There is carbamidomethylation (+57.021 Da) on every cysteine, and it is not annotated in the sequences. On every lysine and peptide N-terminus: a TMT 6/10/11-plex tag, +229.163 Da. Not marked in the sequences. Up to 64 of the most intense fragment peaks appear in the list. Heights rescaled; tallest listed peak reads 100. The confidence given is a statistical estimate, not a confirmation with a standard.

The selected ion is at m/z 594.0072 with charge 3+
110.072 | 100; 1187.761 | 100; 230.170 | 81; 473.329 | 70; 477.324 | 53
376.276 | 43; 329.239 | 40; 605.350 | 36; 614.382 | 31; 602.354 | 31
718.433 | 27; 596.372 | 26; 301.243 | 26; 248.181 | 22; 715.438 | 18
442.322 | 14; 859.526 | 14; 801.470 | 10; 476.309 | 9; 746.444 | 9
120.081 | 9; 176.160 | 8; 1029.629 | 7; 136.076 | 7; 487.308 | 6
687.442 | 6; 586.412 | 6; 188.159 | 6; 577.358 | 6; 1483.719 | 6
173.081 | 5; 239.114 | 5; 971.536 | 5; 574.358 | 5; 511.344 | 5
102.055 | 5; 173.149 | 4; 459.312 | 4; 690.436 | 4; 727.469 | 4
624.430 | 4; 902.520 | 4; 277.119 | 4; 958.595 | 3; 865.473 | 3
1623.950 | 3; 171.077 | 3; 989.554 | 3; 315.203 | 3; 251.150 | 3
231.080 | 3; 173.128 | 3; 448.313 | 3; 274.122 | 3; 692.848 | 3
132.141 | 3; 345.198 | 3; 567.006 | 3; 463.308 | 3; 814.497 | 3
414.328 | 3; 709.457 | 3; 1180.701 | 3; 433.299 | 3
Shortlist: {"VFELM(+15.99)TSLHTK": "99%"}
Calculated monoisotopic mass: 1779.0006 Da | Error: -0.5 ppm | Intensity explained: 57% | Bonds covered: 10 of 10 | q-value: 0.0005 | Taxon: Homo sapiens
Assignments:
110.072 | 100 [imm. H]; 1187.761 | 100 [?]; 230.170 | 81 [intact tag]; 473.329 | 70 [?]; 477.324 | 53 [y2+]
376.276 | 43 [y1+]; 329.239 | 40 [b1+]; 605.350 | 36 [b3+]; 614.382 | 31 [y3+]; 602.354 | 31 [?]
718.433 | 27 [b4+]; 596.372 | 26 [y3-H2O+]; 301.243 | 26 [a1+]; 248.181 | 22 [?]; 715.438 | 18 [?]
442.322 | 14 [?]; 859.526 | 14 [?]; 801.470 | 10 [b5-CH4SO+]; 476.309 | 9 [b2+]; 746.444 | 9 [?]
120.081 | 9 [imm. F]; 176.160 | 8 [?]; 1029.629 | 7 [?]; 136.076 | 7 [?]; 487.308 | 6 [?]
687.442 | 6 [?]; 586.412 | 6 [?]; 188.159 | 6 [?]; 577.358 | 6 [a3+]; 1483.719 | 6 [?]
173.081 | 5 [?]; 239.114 | 5 [internal-HT]; 971.536 | 5 [?]; 574.358 | 5 [?]; 511.344 | 5 [?]
102.055 | 5 [imm. E]; 173.149 | 4 [?]; 459.312 | 4 [y2-H2O+]; 690.436 | 4 [a4+]; 727.469 | 4 [y4+]
624.430 | 4 [?]; 902.520 | 4 [b6-CH4SO+]; 277.119 | 4 [internal-FE]; 958.595 | 3 [?]; 865.473 | 3 [b5+]
1623.950 | 3 [?]; 171.077 | 3 [?]; 989.554 | 3 [b7-CH4SO+]; 315.203 | 3 [?]; 251.150 | 3 [internal-LH]
231.080 | 3 [?]; 173.128 | 3 [?]; 448.313 | 3 [a2+]; 274.122 | 3 [?]; 692.848 | 3 [?]
132.141 | 3 [?]; 345.198 | 3 [?]; 567.006 | 3 [?]; 463.308 | 3 [?]; 814.497 | 3 [y5+]
414.328 | 3 [?]; 709.457 | 3 [y4-H2O+]; 1180.701 | 3 [?]; 433.299 | 3 [?]

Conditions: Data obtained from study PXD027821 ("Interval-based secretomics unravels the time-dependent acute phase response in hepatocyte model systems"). Sample from Homo sapiens. Secretomes dried, processed by SP3, digested with trypsin/LysC, TMT-labelled, pooled, high-pH reversed-phase fractionated into 8 fractions; nanoLC C18 50 cm, DDA on Q Exactive Plus or Orbitrap Fusion Lumos. Sample conditions: material: secretome (cell culture supernatant). Protease for the digest: trypsin.